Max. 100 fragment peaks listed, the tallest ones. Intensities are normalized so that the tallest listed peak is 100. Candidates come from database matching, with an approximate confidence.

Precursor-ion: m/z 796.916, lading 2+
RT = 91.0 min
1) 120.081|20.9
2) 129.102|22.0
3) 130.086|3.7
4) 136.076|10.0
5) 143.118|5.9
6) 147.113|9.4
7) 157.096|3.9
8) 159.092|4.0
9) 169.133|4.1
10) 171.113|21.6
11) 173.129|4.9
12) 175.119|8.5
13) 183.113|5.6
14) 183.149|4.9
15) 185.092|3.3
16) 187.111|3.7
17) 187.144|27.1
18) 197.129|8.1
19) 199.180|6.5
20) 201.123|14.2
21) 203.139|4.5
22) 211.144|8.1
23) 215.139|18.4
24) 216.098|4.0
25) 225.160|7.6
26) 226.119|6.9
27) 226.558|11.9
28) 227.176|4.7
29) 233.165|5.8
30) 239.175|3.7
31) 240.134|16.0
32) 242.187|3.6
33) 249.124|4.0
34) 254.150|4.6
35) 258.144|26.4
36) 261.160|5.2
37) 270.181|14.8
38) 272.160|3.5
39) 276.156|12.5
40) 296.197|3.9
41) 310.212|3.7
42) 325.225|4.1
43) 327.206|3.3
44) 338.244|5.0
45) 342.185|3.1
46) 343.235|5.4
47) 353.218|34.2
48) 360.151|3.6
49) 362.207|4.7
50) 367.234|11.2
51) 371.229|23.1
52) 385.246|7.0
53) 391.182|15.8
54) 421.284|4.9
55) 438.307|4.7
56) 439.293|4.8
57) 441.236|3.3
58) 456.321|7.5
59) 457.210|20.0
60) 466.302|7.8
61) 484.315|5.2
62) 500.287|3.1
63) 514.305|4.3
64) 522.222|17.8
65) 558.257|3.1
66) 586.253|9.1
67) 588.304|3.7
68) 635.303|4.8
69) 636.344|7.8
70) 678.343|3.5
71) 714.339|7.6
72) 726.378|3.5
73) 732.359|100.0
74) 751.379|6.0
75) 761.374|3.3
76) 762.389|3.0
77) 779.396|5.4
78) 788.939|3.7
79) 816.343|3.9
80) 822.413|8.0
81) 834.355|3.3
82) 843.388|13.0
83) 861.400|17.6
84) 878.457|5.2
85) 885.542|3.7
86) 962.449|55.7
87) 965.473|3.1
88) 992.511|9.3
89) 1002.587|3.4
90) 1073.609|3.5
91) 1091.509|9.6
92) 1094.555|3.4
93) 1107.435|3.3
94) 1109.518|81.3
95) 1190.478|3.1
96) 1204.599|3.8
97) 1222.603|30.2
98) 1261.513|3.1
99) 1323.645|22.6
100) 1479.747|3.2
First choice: LGVTLFTEPLMDEK
ID confidence: very high
Competing matches: none
PTMs: none
Molecular formula: C72H117N15O23S
Calculated monoisotopic mass: 1591.8167 Da
Matched intensity: 73%
Bonds covered: 13 of 13
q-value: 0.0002
Taxon: Fervidobacterium pennivorans
Precursor neutral mass: 1591.817 Da
Residues the ladder does not order: none
Peak labels:
- y1 +K, 147.113
- y2 +E, 276.156
- y3 +D, 391.182
- y4 +M, 522.222
- y5 +L, 635.303
- y6 +P, 732.359
- y7 +E, 861.400
- y8 +T, 962.449
- y9 +F, 1109.518
- y10 +L, 1222.603
- y11 +T, 1323.645
- y13 +GV, 1479.747
- b2 +LG, 171.113
- b3 +V, 270.181
- b4 +T, 371.229
- b5 +L, 484.315
- y1-18, 129.102
- y1-17, 130.086
- y2-18, 258.144
- y7-18, 843.388
- y9-18, 1091.509
- y10-18, 1204.599
- b4-18, 353.218
- b5-18, 466.302
- a2, 143.118
- a3, 242.187
- a4, 343.235
- a5, 456.321
- GV internal, 157.096
- VT-28 internal, 173.129
- VT-18 internal, 183.113
- PL-28 internal, 183.149
- TL-28 internal, 187.144
- TL-18 internal, 197.129
- VT internal, 201.123
- PL internal, 211.144
- TL internal, 215.139
- LF-28 internal, 233.165
- FT internal, 249.124
- LF internal, 261.160
- PLM internal, 342.185
- TLF internal, 362.207
- TEPL internal, 441.236
- PLMD internal, 457.210
- PLMDE internal, 586.253
- immonium F, 120.081

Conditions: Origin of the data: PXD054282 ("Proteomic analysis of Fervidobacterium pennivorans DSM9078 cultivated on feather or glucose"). Species of origin: Fervidobacterium pennivorans DSM 9078. Recorded for this sample: strain: DSM 9078; genome: CP003260. Cleaved with trypsin. Measured on Orbitrap Exploris 480.